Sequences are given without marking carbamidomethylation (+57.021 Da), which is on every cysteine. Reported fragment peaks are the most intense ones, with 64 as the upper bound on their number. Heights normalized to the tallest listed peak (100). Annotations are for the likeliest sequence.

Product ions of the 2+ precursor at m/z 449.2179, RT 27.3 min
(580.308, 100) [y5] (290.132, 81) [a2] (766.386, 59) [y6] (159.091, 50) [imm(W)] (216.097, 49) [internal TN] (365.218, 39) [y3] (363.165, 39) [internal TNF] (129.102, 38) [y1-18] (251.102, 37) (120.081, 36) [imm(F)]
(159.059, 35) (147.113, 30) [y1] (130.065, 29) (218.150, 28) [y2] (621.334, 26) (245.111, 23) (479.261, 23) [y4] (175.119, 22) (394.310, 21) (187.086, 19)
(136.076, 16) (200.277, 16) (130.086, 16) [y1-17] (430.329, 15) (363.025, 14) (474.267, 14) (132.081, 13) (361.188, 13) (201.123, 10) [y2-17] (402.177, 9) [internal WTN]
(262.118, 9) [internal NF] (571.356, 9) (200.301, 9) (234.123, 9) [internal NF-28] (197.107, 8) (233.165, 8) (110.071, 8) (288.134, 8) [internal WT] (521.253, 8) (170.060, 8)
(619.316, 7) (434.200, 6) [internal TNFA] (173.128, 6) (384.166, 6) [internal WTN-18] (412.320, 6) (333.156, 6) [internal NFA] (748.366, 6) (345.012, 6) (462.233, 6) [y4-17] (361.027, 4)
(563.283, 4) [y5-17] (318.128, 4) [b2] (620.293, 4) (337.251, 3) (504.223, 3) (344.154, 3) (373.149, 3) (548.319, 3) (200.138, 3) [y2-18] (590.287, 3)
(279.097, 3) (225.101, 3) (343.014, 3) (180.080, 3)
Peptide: MWTNFAK, 99%
Formula: C42H60N10O10S | Theoretical neutral mass: 896.4215 Da | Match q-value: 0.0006 | Neutral mass: 896.421 Da | Order taken from the database: none

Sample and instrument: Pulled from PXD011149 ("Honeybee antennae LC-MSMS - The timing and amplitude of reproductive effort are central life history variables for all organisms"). Species of origin: Apis mellifera. Digestion of the proteins employed trypsin. Mass spectrometer: Q Exactive.